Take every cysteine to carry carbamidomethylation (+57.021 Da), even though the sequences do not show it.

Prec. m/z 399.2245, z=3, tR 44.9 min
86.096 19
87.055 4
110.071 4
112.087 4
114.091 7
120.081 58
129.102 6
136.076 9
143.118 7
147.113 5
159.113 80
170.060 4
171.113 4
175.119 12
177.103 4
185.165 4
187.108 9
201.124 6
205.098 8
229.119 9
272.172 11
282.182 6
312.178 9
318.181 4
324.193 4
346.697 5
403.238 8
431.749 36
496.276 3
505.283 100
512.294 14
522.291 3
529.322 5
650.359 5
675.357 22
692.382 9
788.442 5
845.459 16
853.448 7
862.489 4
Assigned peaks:
- y1 +R, 175.119
- y2 +P, 272.172
- y4 +TR, 529.322
- y5 +Y, 692.382
- y5^2, 346.697
- y6^2 +L, 403.238
- y7 +G, 862.489
- y7^2, 431.749
- y8^2 +F, 505.283
- b2 +SV, 187.108
- y4-17, 512.294
- y5-17, 675.357
- y6-17, 788.442
- y7-17, 845.459
- y8-18^2, 496.276
- a2, 159.113
- int GL-28, 143.118
- int GL, 171.113
- int FG-28, 177.103
- int FG, 205.098
- int FGL, 318.181
- L/I immonium, 86.096
- R-17 immonium, 112.087
- F immonium, 120.081
- Y immonium, 136.076
Possible identities:
1) SVFGLYTRPR (prob. 99%)
PTMs: none
Molecular formula: C55H86N16O14
Matched intensity: 85%
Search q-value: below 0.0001
Organism: Toxoplasma gondii
Precursor neutral mass: 1194.652 Da
Stretches of unproven order: S1-V2, T7-R8

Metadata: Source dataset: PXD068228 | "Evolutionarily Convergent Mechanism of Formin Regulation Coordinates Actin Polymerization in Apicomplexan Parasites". Organism: Toxoplasma gondii ME49. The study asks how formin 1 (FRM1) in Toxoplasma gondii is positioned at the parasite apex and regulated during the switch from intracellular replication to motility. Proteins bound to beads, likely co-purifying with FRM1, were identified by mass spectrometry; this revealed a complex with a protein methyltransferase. Sample details: strain: ME49; extract: in-gel tryptic digest. The peptides come from proteins digested with trypsin. Acquisition was done on Orbitrap Eclipse.